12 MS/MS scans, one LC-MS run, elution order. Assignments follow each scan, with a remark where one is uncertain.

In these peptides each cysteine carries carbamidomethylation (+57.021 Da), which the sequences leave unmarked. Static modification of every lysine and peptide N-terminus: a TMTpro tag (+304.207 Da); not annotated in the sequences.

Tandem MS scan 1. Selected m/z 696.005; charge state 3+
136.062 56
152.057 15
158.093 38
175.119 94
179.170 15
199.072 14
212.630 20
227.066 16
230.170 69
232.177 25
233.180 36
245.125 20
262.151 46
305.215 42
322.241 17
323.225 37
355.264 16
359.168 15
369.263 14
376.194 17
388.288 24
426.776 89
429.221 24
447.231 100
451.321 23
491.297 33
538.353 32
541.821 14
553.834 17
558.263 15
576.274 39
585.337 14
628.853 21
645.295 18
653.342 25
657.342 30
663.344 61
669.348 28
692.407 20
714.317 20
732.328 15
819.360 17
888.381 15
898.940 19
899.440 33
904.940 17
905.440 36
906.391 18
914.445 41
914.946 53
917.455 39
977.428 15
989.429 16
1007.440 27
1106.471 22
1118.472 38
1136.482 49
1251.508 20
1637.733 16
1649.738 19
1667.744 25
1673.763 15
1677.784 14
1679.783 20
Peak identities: 175.119 = y1, 262.151 = y2, 376.194 = y3, 447.231 = y4, 576.274 = y5, 369.263 = b1(2+), 426.776 = b2(2+), 491.297 = b3(2+), 541.821 = b4(2+), 585.337 = b5(2+), 628.853 = b6(2+), 158.093 = y1-17, 245.125 = y2-17, 359.168 = y3-17, 429.221 = y4-18, 558.263 = y5-18, 645.295 = y6-98, 732.328 = y7-98, 819.360 = y8-98, 906.391 = y9-98, 1007.440 = y10-98, 1136.482 = y11-98, 1251.508 = y12-98, 663.344 = parent-98(3+), 305.215 = whole tag
Ranking:
* KDETSSSS(ph)EANSR	95%
PTMs: phosphorylation on S8 | Backbone bonds with an ion: 11 of 12 | From protein: Histone-lysine N-methyltransferase EZH2 (Ezh2, Q61188) | Order not shown by the fragments: S7-S8

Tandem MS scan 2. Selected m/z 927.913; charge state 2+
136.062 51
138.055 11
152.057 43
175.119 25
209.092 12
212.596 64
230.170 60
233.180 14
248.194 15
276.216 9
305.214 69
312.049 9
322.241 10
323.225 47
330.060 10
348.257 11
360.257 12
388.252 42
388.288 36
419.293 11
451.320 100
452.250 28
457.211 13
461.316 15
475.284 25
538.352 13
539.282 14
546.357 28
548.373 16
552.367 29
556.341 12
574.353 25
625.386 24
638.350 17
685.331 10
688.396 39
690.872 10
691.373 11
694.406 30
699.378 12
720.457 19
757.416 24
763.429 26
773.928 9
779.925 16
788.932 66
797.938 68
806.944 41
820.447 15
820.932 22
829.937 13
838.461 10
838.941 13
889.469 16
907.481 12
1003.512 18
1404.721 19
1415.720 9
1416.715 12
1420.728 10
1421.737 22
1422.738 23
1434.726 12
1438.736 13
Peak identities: 451.320 = y1, 538.352 = y2, 625.386 = y3, 452.250 = b1, 539.282 = b2, 638.350 = b3, 694.406 = y4-98, 838.461 = y6-98, 475.284 = b2-64, 574.353 = b3-64, 688.396 = b4-64, 305.214 = whole tag
Ranking:
* M(ox)SVNS(ph)GSS(ph)SSK	85%
* M(ox)SVNS(ph)GS(ph)SSSK	5%
The site of the modification is ambiguous.
PTMs: oxidation on M1, phosphorylation on S5 and phosphorylation on S8 | Backbone bonds with an ion: 6 of 10 | From protein: Cohesin subunit SA-1 (Stag1, Q9D3E6) | Order not shown by the fragments: N4-S8

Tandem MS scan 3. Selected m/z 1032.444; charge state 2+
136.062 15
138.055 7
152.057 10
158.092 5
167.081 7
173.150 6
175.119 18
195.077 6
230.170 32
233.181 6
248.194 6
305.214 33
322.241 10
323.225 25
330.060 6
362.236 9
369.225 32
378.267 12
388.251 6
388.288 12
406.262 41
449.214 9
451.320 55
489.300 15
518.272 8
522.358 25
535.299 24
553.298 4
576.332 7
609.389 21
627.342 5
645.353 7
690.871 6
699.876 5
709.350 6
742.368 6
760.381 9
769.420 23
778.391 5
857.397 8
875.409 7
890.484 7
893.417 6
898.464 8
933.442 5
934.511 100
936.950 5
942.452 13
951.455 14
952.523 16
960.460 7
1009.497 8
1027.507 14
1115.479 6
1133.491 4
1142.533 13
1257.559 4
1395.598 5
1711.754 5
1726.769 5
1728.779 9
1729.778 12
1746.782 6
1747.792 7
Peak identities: 451.320 = y1, 522.358 = y2, 609.389 = y3, 769.420 = y4, 898.464 = y5, 1027.507 = y6, 1142.533 = y7, 1257.559 = y8, 406.262 = b1, 553.298 = b2, 1009.497 = y6-18, 489.300 = b2-64, 576.332 = b3-64, 709.350 = b4-98, 378.267 = a1, 305.214 = whole tag
Ranking:
* TM(ox)SS(ph)DDEECSAK	65%
* TM(ox)S(ph)SDDEECSAK	35%
The site of the modification is ambiguous.
From protein: Integrator complex subunit 10 (Ints10, Q8K2A7)

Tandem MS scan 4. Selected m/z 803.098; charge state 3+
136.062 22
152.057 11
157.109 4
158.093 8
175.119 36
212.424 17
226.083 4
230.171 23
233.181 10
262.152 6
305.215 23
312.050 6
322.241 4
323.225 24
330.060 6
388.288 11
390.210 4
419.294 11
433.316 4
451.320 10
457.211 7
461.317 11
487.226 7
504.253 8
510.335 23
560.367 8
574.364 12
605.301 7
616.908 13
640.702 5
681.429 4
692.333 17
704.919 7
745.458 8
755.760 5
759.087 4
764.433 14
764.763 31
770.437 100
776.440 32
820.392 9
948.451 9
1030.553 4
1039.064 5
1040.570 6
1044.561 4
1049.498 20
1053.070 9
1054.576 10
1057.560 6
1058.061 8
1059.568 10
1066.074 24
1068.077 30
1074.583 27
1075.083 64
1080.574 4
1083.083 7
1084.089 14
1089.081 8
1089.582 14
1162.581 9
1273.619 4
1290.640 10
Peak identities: 175.119 = y1, 262.152 = y2, 390.210 = y3, 504.253 = y4, 605.301 = y5, 692.333 = y6, 820.392 = y7, 948.451 = y8, 1049.498 = y9, 1162.581 = y10, 1290.640 = y11, 461.317 = b1, 157.109 = y1-18, 158.093 = y1-17, 487.226 = y4-17, 1273.619 = y11-17, 510.335 = b4-98(2+), 574.364 = b5-98(2+), 681.429 = b7-98(2+), 745.458 = b8-98(2+), 770.437 = parent-98(3+), 305.215 = whole tag
Ranking:
* RKGS(ph)QITQQSTNQSR	99%
PTMs: phosphorylation on S4 | Backbone bonds with an ion: 12 of 14 | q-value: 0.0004 | From protein: Cyclin-dependent kinase 9 (Cdk9, Q99J95) | Order not shown by the fragments: K2-S4

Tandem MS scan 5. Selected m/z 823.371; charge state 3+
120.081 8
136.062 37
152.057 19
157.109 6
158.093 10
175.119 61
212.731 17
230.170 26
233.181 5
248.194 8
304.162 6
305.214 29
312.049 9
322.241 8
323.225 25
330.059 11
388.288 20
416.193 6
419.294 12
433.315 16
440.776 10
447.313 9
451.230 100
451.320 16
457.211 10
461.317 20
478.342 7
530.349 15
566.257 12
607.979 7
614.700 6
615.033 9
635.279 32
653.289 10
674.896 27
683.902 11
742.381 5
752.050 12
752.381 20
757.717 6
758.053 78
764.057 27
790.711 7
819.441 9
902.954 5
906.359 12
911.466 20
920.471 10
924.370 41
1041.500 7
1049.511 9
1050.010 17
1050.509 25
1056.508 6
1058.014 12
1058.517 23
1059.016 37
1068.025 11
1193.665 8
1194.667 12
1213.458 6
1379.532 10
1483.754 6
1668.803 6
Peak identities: 175.119 = y1, 304.162 = y2, 451.230 = y3, 566.257 = y4, 461.317 = b1, 447.313 = b2(2+), 157.109 = y1-18, 158.093 = y1-17, 635.279 = y5-98, 924.370 = y8-98, 1213.458 = y11-98, 530.349 = b4-98(2+), 674.896 = b7-98(2+), 819.441 = b10-98(2+), 790.711 = parent-98(3+), 120.081 = imm F, 305.214 = whole tag
Ranking:
* RKPS(ph)SSDSSDS(ph)DFER	85%
* RKPS(ph)SSDSS(ph)DSDFER	10%
* RKPS(ph)SSDS(ph)SDSDFER	5%
The site of the modification is ambiguous.
PTMs: phosphorylation on S4 and phosphorylation on S11 | Backbone bonds with an ion: 6 of 14 | From protein: DNA topoisomerase 2-alpha (Top2a, Q01320) | Order not shown by the fragments: P3-S11

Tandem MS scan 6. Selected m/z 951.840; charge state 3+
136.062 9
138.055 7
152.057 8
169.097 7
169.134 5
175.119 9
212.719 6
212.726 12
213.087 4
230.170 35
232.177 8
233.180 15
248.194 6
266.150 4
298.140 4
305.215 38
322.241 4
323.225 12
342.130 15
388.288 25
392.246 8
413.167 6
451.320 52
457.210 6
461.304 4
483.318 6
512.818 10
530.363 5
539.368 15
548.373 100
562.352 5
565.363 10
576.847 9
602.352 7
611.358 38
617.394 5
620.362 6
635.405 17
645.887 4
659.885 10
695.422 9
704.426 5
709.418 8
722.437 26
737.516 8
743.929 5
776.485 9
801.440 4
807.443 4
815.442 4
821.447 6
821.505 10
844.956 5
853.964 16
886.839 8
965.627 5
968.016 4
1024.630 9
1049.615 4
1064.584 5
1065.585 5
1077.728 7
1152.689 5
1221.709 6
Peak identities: 451.320 = y1, 548.373 = y2, 635.405 = y3, 722.437 = y4, 821.505 = y5, 1049.615 = y7, 392.246 = b1, 1024.630 = b4, 512.818 = b4(2+), 1152.689 = b5, 576.847 = b5(2+), 530.363 = y2-18, 617.394 = y3-18, 704.426 = y4-18, 1221.709 = b6-98, 611.358 = b6-98(2+), 659.885 = b7-98(2+), 709.418 = b8-98(2+), 853.964 = b11-98(2+), 968.016 = b13-98(2+), 305.215 = whole tag
Ranking:
* SKAEQS(ph)PVSSDVEVSSPK	99%
PTMs: phosphorylation on S6 | Backbone bonds with an ion: 9 of 17 | Order not shown by the fragments: K2-E4, S6-D11, V12-E13

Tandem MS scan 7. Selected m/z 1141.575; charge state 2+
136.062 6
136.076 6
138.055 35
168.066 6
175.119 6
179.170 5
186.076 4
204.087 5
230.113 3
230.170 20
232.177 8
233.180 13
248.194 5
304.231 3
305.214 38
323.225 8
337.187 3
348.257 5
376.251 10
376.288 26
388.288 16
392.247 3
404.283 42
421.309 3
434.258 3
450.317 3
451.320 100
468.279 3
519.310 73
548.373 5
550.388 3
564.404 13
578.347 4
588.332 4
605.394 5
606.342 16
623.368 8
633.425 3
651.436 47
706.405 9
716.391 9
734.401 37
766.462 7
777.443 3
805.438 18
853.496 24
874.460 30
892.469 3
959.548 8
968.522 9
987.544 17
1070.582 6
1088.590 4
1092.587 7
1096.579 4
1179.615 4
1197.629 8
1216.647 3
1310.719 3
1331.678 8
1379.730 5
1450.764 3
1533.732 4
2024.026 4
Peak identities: 451.320 = y1, 564.404 = y2, 651.436 = y3, 766.462 = y4, 853.496 = y5, 968.522 = y6, 1096.579 = y7, 1197.629 = y8, 1310.719 = y9, 404.283 = b1, 519.310 = b2, 606.342 = b3, 734.401 = b4, 805.438 = b5, 633.425 = y3-18, 1179.615 = y8-18, 1379.730 = y10-98, 1450.764 = y11-98, 588.332 = b3-18, 716.391 = b4-18, 874.460 = b6-98, 987.544 = b7-98, 1088.590 = b8-98, 1216.647 = b9-98, 1331.678 = b10-98, 1533.732 = b12-98, 376.288 = a1, 578.347 = a3, 706.405 = a4, 777.443 = a5, 1092.587 = parent-98(2+), 230.113 = int TQ, 305.214 = whole tag
Ranking:
* VDSQAS(ph)ITQDSDSIK	95%
PTMs: phosphorylation on S6 | Backbone bonds with an ion: 14 of 14 | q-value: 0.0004 | From protein: Nipped-B-like protein (Nipbl, Q6KCD5) | Order not shown by the fragments: none

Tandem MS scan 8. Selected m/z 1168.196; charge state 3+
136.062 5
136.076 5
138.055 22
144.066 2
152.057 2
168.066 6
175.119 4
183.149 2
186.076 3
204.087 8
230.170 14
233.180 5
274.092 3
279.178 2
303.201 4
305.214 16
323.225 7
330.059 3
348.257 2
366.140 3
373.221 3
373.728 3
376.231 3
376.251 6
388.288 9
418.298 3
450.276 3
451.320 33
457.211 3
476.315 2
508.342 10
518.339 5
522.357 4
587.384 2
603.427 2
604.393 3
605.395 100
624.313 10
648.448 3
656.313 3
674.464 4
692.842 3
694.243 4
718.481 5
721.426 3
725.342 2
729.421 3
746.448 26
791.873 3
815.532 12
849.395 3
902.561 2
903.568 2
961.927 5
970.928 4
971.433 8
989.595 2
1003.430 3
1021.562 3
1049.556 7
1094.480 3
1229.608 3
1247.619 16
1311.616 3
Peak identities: 451.320 = y1, 508.342 = y2, 605.395 = y3, 303.201 = y3(2+), 718.481 = y4, 815.532 = y5, 902.561 = y6, 989.595 = y7, 518.339 = b2, 746.448 = b4, 373.728 = b4(2+), 1049.556 = b7, 1311.616 = b9, 656.313 = b9(2+), 587.384 = y3-18, 729.421 = b4-17, 1247.619 = b9-64, 603.427 = a3, 1021.562 = a7, 136.076 = imm Y, 305.214 = whole tag, 903.568 = y6 M+1
Ranking:
* GRLDSSEM(ox)DHS(ph)ENEDYTM(ox)SSPLPGK	35%
* GRLDSSEM(ox)DHSENEDYT(ph)M(ox)SSPLPGK	30%
* GRLDSSEM(ox)DHSENEDY(ph)TM(ox)SSPLPGK	20%
* anything else	15%
The site of the modification is ambiguous.
From protein: Sister chromatid cohesion protein PDS5 homolog B (Pds5b, Q4VA53)

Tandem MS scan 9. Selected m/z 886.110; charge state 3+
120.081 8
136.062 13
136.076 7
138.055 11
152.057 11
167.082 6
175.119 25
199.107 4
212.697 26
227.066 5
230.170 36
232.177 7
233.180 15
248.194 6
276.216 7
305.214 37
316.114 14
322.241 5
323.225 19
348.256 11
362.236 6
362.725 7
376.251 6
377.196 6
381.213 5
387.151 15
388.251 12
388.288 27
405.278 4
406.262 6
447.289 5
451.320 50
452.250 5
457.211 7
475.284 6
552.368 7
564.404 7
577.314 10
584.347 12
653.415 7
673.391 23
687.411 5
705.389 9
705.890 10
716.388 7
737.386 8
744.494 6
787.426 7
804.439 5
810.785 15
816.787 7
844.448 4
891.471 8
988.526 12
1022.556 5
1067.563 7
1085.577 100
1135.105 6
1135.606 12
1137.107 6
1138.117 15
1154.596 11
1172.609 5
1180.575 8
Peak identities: 175.119 = y1, 377.196 = y3, 577.314 = y5, 804.439 = y7, 891.471 = y8, 988.526 = y9, 1085.577 = y10, 1172.609 = y11, 452.250 = b1, 1067.563 = y10-18, 1154.596 = y11-18, 737.386 = b9-98(2+), 381.213 = int PPSV, 305.214 = whole tag
Ranking:
* M(ox)S(ph)M(ox)TGAGKSPPSVQSLAMR	55%
* M(ox)SM(ox)T(ph)GAGKSPPSVQSLAMR	25%
* M(ox)SM(ox)TGAGKS(ph)PPSVQSLAMR	15%
The site of the modification is ambiguous.
From protein: Histone-lysine N-methyltransferase EHMT2 (Ehmt2, Q9Z148)

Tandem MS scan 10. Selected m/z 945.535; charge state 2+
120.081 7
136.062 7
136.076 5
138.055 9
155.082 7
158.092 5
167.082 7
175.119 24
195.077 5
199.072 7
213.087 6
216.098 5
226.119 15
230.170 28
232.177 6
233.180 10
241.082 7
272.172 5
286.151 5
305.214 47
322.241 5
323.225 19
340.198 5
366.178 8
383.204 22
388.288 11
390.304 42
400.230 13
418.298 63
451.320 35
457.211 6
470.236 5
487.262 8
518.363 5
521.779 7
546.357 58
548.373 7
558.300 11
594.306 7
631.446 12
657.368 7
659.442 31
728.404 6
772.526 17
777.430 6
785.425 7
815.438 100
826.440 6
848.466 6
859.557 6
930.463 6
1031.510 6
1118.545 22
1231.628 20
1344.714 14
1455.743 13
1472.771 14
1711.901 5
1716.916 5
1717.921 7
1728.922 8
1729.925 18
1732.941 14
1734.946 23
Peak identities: 175.119 = y1, 400.230 = y3, 487.262 = y4, 558.300 = y5, 657.368 = y6, 728.404 = y7, 815.438 = y8, 930.463 = y9, 1031.510 = y10, 1118.545 = y11, 1231.628 = y12, 1344.714 = y13, 1472.771 = y14, 418.298 = b1, 546.357 = b2, 659.442 = b3, 772.526 = b4, 859.557 = b5, 158.092 = y1-17, 286.151 = y2-17, 383.204 = y3-17, 470.236 = y4-17, 1455.743 = y14-17, 390.304 = a1, 518.363 = a2, 631.446 = a3, 226.119 = int PQ, 305.214 = whole tag
Ranking:
* IQIISTDSAVASPQR	99%
PTMs: only the fixed ones | Backbone bonds with an ion: 13 of 14 | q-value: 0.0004 | From protein: Nuclear receptor subfamily 2 group C member 2 (Nr2c2, P49117) | Order not shown by the fragments: P13-Q14

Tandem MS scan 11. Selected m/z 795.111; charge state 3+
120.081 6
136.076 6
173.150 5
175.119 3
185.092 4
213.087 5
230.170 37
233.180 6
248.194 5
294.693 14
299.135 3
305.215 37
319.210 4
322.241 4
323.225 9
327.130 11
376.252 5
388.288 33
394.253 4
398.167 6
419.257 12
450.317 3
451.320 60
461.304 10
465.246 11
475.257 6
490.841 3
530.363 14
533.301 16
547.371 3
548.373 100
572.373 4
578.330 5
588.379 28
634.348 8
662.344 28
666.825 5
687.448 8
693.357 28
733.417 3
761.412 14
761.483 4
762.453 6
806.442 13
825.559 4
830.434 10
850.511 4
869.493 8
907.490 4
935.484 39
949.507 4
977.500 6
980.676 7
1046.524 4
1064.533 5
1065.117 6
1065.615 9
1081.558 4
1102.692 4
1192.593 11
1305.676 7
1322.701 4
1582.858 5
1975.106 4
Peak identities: 451.320 = y1, 548.373 = y2, 980.676 = y3, 490.841 = y3(2+), 419.257 = b1, 533.301 = b2, 662.344 = b3, 761.412 = b4, 530.363 = y2-18, 830.434 = b5-98, 977.500 = b6-98, 1064.533 = b7-98, 1192.593 = b8-98, 1305.676 = b9-98, 869.493 = b10-98(2+), 634.348 = a3, 733.417 = a4, 762.453 = parent-98(3+), 761.483 = int SQIK, 120.081 = imm F, 305.215 = whole tag
Ranking:
* NNEVS(ph)FSQIKPK	75%
* NNEVSFS(ph)QIKPK	25%
The site of the modification is ambiguous.
From protein: Receptor-type tyrosine-protein phosphatase eta (Ptprj, Q64455)

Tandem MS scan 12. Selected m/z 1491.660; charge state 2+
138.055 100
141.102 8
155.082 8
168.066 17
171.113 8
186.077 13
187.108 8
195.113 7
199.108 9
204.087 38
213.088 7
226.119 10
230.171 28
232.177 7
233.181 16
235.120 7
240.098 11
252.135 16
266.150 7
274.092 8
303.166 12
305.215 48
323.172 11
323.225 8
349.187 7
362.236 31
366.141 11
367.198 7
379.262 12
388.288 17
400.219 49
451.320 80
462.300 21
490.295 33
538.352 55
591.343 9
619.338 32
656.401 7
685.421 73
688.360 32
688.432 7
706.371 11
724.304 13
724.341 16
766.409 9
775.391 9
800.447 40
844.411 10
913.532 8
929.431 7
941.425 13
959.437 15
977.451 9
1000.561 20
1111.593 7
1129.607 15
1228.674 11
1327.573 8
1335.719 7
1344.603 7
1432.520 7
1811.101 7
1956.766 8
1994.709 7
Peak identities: 451.320 = y1, 538.352 = y2, 685.421 = y3, 800.447 = y4, 913.532 = y5, 1000.561 = y6, 1129.607 = y7, 1228.674 = y8, 362.236 = b1, 490.295 = b2, 619.338 = b3, 706.371 = b4, 1111.593 = y7-18, 688.360 = b4-18, 775.391 = b5-98, 462.300 = a2, 591.343 = a3, 305.215 = whole tag
Ranking:
* GQESS(ph)S(ph)DQEQVDVESIDFSK	90%
* GQES(ph)SS(ph)DQEQVDVESIDFSK	10%
The site of the modification is ambiguous.
PTMs: phosphorylation on S5 and phosphorylation on S6 | Backbone bonds with an ion: 12 of 19 | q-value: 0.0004 | From protein: Chromosome alignment-maintaining phosphoprotein 1 (Champ1, Q8K327) | Order not shown by the fragments: S5-D12

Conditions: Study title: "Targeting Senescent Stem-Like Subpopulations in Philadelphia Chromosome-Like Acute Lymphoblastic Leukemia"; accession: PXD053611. Organism(s): Mus musculus. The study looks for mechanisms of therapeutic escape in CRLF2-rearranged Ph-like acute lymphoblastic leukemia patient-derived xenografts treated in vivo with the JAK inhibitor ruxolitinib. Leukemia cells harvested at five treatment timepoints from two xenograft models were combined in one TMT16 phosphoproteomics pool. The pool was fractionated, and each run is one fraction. Sample details: run type: fraction series; material: leukemia cells from xenograft; health: CRLF2-rearranged Ph-like B-cell acute lymphoblastic leukemia; treatment: ruxolitinib in vivo; extract: TiO2 phosphopeptide enrichment; mixed channels: ruxolitinib 0, 3, 7, 28, 56 days in two xenograft models; fraction: 17. Enzymatic digestion was performed using trypsin. The spectra come from Q Exactive HF, and fragmentation was by HCD.